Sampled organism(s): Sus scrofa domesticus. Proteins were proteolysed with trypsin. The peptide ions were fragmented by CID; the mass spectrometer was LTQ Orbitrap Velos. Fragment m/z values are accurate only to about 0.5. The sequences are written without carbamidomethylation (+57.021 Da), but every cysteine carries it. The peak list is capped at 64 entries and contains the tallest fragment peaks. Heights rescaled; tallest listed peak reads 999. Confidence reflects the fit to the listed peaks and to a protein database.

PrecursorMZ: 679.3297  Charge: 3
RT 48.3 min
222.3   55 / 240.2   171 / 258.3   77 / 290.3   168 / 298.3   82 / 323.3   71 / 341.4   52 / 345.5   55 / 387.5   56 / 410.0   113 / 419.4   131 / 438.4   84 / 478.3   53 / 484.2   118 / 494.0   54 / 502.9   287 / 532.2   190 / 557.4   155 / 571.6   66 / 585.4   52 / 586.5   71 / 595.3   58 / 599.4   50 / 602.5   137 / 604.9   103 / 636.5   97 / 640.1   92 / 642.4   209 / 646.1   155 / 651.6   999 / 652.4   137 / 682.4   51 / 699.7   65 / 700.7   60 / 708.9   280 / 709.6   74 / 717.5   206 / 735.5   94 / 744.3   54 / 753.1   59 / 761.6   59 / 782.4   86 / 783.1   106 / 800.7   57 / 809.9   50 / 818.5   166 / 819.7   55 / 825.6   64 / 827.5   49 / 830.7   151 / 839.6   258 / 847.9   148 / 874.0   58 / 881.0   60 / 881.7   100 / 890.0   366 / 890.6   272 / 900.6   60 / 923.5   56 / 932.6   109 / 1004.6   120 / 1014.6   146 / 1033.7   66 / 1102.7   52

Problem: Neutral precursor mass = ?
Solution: The value is 2034.967 Da, the product of (m/z − 1.00728) and 3.

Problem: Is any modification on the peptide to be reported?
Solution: No modification to report.

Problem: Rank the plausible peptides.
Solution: {"EKTNFDPAEWGTKIEDR": 0.99}

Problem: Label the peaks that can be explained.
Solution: 651.6: y11^2, 890.0: y15^2, 502.9: y8^2, 708.9: y12^2, 839.6: y14^2, 642.4: y5-18 or y11-18^2, 717.5: b6-18, 532.2: y4, 240.2: b2-18, 290.3: y2, 818.5: y7, 830.7: y14-18^2, 419.4: y3, 1004.6: y8, 410.0: y7^2, 636.5: y16^3, 735.5: b6, 782.4: y13^2, 258.3: b2, 761.6: y6, 753.1: b13^2, 874.0: b15^2, 819.7: y7 13C, 341.4: b3-18

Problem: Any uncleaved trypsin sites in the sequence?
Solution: missed=2; after K2 and K13.

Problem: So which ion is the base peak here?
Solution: m/z 651.6 represents y11^2, namely the last 11 residues (PAEWGTKIEDR), charge 2+.

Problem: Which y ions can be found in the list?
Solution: y2, y3, y4, y6, y7, y8, y11, y12, y13, y14, y15 and y16.